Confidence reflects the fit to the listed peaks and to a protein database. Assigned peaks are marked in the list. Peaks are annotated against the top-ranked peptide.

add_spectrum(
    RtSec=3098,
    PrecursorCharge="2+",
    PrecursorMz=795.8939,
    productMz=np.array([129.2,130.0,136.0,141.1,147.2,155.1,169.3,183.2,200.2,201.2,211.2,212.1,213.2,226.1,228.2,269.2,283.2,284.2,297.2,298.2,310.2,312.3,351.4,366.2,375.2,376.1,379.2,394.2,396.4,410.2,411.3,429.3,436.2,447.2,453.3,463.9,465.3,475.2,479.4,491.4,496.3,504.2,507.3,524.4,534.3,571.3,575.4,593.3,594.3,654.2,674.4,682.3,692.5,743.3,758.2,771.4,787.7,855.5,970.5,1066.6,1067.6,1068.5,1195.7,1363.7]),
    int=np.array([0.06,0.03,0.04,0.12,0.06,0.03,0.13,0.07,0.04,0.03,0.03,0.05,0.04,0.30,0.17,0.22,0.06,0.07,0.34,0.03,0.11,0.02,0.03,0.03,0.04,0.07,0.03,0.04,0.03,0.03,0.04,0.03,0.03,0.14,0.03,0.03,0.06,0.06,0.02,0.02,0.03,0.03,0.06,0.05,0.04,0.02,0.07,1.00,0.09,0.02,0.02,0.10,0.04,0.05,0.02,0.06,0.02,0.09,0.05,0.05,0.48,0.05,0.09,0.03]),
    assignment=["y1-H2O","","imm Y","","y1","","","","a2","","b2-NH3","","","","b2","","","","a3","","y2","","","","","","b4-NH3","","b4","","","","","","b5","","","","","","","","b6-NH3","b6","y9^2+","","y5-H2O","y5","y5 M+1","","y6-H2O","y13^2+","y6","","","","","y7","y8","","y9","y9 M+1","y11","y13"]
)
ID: INPAGAPN[Deamidated]YVPGEYK [0.99]
Theoretical neutral mass: 1589.7726 Da
Matched intensity: 60%
Precursor neutral mass: 1589.773 Da
Residues the ladder does not order: I1-N2, P3-A4, P11-E13

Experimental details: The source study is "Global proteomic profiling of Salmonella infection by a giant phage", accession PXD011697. Organism(s): Salmonella phage SPN3US. The sample was digested using trypsin. Acquisition instrument: Orbitrap Fusion Lumos. Fragments were measured at unit resolution, so match them within 0.5 m/z.